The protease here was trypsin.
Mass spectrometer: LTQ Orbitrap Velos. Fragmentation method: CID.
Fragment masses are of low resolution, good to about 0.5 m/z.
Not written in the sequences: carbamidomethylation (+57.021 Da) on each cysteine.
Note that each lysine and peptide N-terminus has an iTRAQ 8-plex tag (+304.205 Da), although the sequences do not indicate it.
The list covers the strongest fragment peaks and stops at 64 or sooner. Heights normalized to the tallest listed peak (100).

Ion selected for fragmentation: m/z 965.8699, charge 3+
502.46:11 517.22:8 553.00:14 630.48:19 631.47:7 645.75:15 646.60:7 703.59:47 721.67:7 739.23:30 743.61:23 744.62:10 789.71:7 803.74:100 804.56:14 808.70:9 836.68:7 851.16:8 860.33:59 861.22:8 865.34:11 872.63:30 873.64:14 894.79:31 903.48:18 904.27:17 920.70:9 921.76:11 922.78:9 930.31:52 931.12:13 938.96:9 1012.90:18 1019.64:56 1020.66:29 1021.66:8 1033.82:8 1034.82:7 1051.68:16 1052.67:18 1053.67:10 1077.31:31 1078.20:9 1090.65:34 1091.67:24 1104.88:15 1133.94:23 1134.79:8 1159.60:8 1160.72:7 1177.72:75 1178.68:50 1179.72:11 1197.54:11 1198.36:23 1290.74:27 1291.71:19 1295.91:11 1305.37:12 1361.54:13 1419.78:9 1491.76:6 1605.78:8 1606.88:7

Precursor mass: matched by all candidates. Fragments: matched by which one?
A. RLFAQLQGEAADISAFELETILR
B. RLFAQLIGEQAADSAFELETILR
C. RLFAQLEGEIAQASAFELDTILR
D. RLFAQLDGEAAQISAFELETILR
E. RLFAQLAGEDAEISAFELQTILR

E.

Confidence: high
Peak labels: 502.46 is y4; 553.00 is b7^2; 630.48 is y5; 631.47 is y5 iso1; 645.75 is y11^2 or b9^2; 703.59 is b10^2; 721.67 is b3; 739.23 is b11^2; 743.61 is y6; 744.62 is y6 iso1; 803.74 is y14^2 or b12^2; 851.16 is b13-H2O^2; 860.33 is b13^2; 872.63 is y7; 873.64 is y7 iso1; 894.79 is b14-H2O^2; 903.48 is b14^2; 920.70 is b5; 930.31 is b15-H2O^2; 938.96 is b15^2; 1012.90 is b16^2; 1019.64 is y8; 1020.66 is y8 iso1; 1033.82 is b6; 1052.67 is y19^2; 1077.31 is b17^2; 1090.65 is y9; 1091.67 is y9 iso1; 1104.88 is b7; 1133.94 is b18^2; 1159.60 is y10-H2O; 1177.72 is y10; 1178.68 is y10 iso1; 1197.54 is b19^2; 1290.74 is y11 or b9; 1295.91 is b21-H2O^2; 1361.54 is b22^2; 1419.78 is y12